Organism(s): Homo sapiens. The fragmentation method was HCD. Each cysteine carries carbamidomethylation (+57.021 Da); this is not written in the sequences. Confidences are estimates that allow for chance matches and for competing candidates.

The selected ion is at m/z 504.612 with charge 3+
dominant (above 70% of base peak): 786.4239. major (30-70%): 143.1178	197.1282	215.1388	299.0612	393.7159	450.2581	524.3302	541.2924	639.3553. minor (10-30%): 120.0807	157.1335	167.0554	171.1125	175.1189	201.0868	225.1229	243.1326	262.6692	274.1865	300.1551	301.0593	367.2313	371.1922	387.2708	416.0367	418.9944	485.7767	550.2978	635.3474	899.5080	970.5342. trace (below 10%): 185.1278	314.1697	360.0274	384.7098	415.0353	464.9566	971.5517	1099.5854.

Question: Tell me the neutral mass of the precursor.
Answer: Evaluating 3 × (m/z − 1.00728) gives 1510.814 Da.

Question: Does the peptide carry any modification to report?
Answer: No reportable modification.

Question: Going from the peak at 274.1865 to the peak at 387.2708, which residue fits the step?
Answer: The residue mass of leucine or isoleucine (L/I) is 113.0841, which matches the gap of 113.0843.

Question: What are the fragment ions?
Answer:
- imm. F, 120.0807
- internal LG-CO, 143.1178
- internal AI-CO, 157.1335
- internal LG, 171.1125
- y1, 175.1189
- internal AI, 185.1278
- internal EA, 201.0868
- a2, 215.1388
- b2-H2O, 225.1229
- b2, 243.1326
- y4^2+, 262.6692
- y2, 274.1865
- b3, 300.1551
- internal LEA, 314.1697
- internal GLEA, 371.1922
- y6-H2O^2+, 384.7098
- y3, 387.2708
- y6^2+, 393.7159
- y7^2+, 450.2581
- y8^2+, 485.7767
- y4, 524.3302
- y9-H2O^2+, 541.2924
- y9^2+, 550.2978
- y11^2+, 635.3474
- y5, 639.3553
- y6, 786.4239
- y7, 899.5080
- y9, 1099.5854

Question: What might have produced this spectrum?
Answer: ELGLEAIFDHIVR
Reliability: secure
Alternative assignments: -

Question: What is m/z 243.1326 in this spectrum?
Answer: m/z: 243.1326 | Ion: b2 | Description: the first 2 residues (EL), charge 1+

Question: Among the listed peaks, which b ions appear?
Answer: b2 and b3.

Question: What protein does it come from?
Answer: Arylamine N-acetyltransferase 2 (NAT2, P11245), residues 49 to 61.